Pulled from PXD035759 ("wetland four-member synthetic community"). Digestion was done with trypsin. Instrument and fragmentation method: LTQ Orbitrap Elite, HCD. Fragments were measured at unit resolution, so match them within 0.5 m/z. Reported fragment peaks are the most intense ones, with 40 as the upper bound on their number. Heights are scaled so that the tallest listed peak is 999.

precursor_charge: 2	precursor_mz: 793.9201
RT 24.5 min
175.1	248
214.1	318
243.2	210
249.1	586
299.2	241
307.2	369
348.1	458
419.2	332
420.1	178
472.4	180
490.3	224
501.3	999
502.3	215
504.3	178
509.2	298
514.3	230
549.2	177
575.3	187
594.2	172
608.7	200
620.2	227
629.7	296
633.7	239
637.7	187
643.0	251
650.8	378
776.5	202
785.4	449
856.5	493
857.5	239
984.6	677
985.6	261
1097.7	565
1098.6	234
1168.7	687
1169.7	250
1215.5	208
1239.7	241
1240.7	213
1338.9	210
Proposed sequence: TM[Oxidation]VAALQAGQVPTQR, high, 99%
Molecular formula: C66H115N21O22S
Error: +0.6 ppm
Share of listed intensity explained: 64%
Bond coverage: 9 of 14
From protein: Endoglucanase F (celCCF, P37698)
Protein positions: 621-635
Protein's organism: Ruminiclostridium cellulolyticum
Specificity: one end was not made by the enzyme
Order not shown by the fragments: T1-M2, G9-V11, P12-Q14
Assigned peaks:
y1 175.1
b2 249.1
b3 348.1
b4 419.2
b5 490.3
y4 501.3
y4 M+1 502.3
y10²⁺ 549.2
a6 575.3
y7 785.4
y8 856.5
y8 M+1 857.5
y9 984.6
y9 M+1 985.6
y10 1097.7
y10 M+1 1098.6
y11 1168.7
y11 M+1 1169.7
y12 1239.7
y12 M+1 1240.7
y13 1338.9